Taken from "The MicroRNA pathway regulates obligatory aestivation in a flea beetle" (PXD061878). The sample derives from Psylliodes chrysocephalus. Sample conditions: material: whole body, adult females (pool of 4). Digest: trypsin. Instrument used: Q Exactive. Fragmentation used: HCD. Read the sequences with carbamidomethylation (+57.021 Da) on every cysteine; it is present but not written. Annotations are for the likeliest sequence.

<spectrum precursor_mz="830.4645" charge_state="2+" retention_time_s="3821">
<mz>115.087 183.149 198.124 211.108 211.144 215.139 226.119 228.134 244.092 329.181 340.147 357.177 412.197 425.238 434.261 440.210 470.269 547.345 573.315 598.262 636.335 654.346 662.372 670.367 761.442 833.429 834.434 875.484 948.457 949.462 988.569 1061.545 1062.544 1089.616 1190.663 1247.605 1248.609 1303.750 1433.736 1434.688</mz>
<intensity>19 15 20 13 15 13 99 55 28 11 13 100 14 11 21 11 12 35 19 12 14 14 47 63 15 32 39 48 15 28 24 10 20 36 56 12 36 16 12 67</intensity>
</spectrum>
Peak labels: 357.18 b3; 1190.66 y11; 228.13 b2; 875.48 y8; 662.37 y6; 1089.62 y10; 547.35 y5; 244.09 int. NE; 988.57 y9; 434.26 y4; 1303.75 y12; 761.44 y7; 654.35 b6-H2O; 340.15 b3-NH3; 215.14 int. LT; 211.11 b2-NH3; 329.18 a3
Best hit: INELTTINVN[Deamidated]LSSIK, 99%
Modifications: deamidation on N10
Formula: C72H126N18O26
Mass error: +3.2 ppm
Source protein: Paramyosin (PSYICH_LOCUS13448, A0A9P0GES1)
Species: Psylliodes chrysocephalus